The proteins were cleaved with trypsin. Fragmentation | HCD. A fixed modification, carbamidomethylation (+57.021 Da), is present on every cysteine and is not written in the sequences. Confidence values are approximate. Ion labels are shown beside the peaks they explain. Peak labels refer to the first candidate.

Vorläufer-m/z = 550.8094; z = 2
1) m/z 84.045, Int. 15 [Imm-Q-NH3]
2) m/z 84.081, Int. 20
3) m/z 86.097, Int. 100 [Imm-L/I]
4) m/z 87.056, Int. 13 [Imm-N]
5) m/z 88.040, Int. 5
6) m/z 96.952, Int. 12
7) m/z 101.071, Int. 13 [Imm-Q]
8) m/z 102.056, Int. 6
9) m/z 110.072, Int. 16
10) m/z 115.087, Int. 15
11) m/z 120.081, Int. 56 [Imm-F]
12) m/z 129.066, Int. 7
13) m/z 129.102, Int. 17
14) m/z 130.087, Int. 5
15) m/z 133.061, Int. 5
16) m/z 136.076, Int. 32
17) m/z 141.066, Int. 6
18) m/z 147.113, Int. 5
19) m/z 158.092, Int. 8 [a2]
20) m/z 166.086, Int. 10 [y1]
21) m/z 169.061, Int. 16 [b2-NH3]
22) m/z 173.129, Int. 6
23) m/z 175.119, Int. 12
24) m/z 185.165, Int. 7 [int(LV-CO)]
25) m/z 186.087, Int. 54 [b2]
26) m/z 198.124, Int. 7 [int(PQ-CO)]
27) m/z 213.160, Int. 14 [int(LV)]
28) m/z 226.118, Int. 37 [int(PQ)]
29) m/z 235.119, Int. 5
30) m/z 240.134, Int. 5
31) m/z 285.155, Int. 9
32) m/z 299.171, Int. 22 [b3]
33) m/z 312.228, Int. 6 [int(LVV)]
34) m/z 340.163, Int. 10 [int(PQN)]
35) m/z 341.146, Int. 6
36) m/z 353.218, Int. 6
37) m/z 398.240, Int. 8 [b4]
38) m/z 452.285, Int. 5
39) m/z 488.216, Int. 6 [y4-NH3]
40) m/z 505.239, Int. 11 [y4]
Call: GQLVVVPQNF
Reliability: very high, 98%
Other contenders: none
Modified residues: none
Calculated mass: 1099.6026 Da
Precursor error: +1.5 ppm
Share of listed intensity explained: 67%
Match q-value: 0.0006
Precursor neutral mass: 1099.604 Da
Specificity: one end was not made by the enzyme